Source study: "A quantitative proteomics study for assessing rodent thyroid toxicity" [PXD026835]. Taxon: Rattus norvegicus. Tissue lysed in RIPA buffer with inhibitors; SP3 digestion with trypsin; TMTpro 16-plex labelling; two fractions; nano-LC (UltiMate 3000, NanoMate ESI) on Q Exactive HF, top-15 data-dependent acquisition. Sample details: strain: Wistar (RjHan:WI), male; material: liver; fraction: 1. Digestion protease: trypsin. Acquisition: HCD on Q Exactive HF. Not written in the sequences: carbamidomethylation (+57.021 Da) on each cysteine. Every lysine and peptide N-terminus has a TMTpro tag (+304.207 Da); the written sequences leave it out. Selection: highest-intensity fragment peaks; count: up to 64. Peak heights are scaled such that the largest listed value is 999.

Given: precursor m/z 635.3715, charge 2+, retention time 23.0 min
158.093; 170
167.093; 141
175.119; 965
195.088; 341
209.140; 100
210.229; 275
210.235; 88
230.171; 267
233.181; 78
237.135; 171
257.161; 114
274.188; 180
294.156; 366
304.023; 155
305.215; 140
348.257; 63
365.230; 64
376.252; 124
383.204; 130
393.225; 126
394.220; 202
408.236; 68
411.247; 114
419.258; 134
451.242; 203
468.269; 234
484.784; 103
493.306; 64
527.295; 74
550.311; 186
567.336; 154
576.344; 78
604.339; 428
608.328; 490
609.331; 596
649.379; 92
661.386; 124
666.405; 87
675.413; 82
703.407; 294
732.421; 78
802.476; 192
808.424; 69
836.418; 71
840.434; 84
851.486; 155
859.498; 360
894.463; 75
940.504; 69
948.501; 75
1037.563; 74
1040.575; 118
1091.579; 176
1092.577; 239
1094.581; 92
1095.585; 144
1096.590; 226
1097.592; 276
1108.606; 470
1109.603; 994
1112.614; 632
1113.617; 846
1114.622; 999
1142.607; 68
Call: NGQVVGHVR
Estimated probability: 0.99
PTMs: only the fixed ones
Chemical formula: C48[13C]7H93N17[15N]2O15
Monoisotopic mass: 1268.7274 Da
Matched intensity: 35%
Bond coverage: 7 of 8
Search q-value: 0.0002
Source protein: Sarcosine dehydrogenase, mitochondrial (Sardh, Q64380)
Location: 846-854
Peak assignments:
| m/z | ion |
|---|---|
| 158.093 | y_1-NH3 |
| 175.119 | y_1 |
| 257.161 | y_2-NH3 |
| 274.188 | y_2 |
| 294.156 | VGH internal |
| 305.215 | intact tag |
| 393.225 | VVGH internal |
| 394.220 | y_3-NH3 |
| 411.247 | y_3 |
| 419.258 | b_1 |
| 451.242 | y_4-NH3 |
| 468.269 | y_4 |
| 550.311 | y_5-NH3 |
| 567.336 | y_5 |
| 576.344 | a_3 |
| 604.339 | b_3 |
| 649.379 | y_6-NH3 |
| 666.405 | y_6 |
| 675.413 | a_4 |
| 703.407 | b_4 |
| 802.476 | b_5 |
| 851.486 | y_8 |
| 859.498 | b_6 |